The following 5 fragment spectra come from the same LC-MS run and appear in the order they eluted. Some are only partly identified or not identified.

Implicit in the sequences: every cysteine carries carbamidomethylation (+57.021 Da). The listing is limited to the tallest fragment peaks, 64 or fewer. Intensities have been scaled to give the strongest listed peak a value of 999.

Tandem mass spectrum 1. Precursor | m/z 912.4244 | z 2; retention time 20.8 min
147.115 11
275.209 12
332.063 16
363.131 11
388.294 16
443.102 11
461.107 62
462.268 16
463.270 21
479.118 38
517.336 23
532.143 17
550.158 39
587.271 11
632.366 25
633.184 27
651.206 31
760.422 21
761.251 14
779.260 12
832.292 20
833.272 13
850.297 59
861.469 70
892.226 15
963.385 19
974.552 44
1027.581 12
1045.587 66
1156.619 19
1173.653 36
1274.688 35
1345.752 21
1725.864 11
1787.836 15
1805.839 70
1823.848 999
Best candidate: no peptide assigned

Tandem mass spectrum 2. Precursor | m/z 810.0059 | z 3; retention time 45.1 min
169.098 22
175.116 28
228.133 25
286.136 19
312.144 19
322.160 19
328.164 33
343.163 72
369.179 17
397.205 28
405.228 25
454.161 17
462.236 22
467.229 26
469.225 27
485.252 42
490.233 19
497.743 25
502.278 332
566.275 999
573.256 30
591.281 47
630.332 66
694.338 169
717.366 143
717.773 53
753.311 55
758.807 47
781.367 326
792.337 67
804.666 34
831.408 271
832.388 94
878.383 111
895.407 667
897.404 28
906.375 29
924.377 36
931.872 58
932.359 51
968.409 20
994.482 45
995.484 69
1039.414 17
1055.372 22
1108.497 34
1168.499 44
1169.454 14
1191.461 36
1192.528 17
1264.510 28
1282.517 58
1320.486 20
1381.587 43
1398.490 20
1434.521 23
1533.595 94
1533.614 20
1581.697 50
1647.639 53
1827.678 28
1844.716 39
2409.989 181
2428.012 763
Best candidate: unknown

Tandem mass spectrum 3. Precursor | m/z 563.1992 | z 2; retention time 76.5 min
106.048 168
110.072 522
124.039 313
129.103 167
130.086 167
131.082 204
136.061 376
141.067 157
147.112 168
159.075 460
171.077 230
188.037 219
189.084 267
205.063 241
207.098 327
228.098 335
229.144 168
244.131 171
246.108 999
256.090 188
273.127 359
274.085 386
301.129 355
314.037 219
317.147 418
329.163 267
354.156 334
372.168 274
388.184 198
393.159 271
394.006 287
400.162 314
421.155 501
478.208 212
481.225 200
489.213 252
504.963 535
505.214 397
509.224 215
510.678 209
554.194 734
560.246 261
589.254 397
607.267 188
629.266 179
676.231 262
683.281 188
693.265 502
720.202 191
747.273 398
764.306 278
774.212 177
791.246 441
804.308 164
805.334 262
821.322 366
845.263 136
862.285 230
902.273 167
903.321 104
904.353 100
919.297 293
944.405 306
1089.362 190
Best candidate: no reliable match

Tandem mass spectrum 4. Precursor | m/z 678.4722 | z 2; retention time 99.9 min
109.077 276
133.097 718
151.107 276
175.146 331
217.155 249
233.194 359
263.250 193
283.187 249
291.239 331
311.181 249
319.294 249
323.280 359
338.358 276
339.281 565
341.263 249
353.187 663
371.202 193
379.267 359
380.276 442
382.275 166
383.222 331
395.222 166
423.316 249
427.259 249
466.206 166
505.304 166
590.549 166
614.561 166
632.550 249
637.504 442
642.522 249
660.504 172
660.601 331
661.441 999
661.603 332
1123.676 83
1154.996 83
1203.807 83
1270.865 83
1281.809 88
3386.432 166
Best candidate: no reliable match

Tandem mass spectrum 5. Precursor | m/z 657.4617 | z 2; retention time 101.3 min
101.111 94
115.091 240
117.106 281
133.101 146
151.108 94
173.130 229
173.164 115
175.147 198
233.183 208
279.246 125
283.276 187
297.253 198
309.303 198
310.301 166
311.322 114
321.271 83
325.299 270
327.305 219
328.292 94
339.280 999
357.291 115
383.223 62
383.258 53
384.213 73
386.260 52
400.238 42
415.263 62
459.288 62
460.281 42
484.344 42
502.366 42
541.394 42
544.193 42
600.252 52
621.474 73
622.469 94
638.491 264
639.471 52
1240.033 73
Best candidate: no confident match

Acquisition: Sample details: organism: Physcomitrella patens. Protease: trypsin. Measured on TripleTOF 5600.